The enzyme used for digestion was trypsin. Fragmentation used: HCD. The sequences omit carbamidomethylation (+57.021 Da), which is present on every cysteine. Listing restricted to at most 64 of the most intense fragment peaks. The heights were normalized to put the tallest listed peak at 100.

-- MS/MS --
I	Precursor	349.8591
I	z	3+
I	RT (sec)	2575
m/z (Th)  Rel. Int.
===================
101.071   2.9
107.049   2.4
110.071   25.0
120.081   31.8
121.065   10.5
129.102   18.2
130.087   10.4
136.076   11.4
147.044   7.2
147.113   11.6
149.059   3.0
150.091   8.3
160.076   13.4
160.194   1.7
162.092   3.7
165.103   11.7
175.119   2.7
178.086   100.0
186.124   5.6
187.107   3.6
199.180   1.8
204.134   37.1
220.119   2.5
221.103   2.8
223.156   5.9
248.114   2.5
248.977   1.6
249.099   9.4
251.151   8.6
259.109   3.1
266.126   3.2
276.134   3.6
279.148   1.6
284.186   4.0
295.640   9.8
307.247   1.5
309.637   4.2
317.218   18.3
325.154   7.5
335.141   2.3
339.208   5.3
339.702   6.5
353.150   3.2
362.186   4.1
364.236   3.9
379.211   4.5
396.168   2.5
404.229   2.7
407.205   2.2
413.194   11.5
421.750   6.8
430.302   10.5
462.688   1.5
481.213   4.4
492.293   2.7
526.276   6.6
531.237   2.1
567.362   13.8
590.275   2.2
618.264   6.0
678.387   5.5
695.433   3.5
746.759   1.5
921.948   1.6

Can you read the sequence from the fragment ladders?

The 3+ precursor at m/z 349.8591 corresponds to a neutral mass of 1046.555 Da.

y-ion ladder, read starting at the C-terminus, from H2O plus a proton (19.018):
y1 147.113: +128.095 = K
y2 204.134: +57.021 = G
y3 317.218: +113.084 = L/I
y4 430.302: +113.084 = L/I
y5 567.362: +137.060 = H
Delta (MH+ - last y): 480.20 = a gap of unknown composition

b series, reading in from the N-terminus, initial value a proton (1.007):
b 353.150: +352.143 = a gap of unknown composition
b 481.213: +128.063 = Q
b 618.264: +137.051 = H

These steps get as far as (352.143 Da)QHLLGK, leaving the gaps open. L is written for L/I.

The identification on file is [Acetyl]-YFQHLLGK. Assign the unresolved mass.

352.143 Da is [Acetyl]-YF, whose residues add up to 352.142.
Whole peptide: calculated 1046.555 Da, measured 1046.555.

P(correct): 99%
Assignments:
a1: 178.086
y2: 204.134
imm F: 120.081
imm H: 110.071
y3: 317.218
y1-H2O: 129.102
y5: 567.362
y1: 147.113
int FQH: 413.194
imm Y: 136.076
y4: 430.302
y1-NH3: 130.087
int HL: 251.151
a2: 325.154
y7 2+: 421.750
int FQHL: 526.276
y6-NH3 2+: 339.702
b4: 618.264
int HL-CO: 223.156
y2-H2O: 186.124
int QHL: 379.211
b3: 481.213
b4 2+: 309.637
y5 2+: 284.186
int HLL: 364.236
y2-NH3: 187.107
int FQ: 276.134
b2: 353.150
int QH: 266.126
imm Q: 101.071
int QHLL: 492.293
b2-H2O: 335.141
a4: 590.275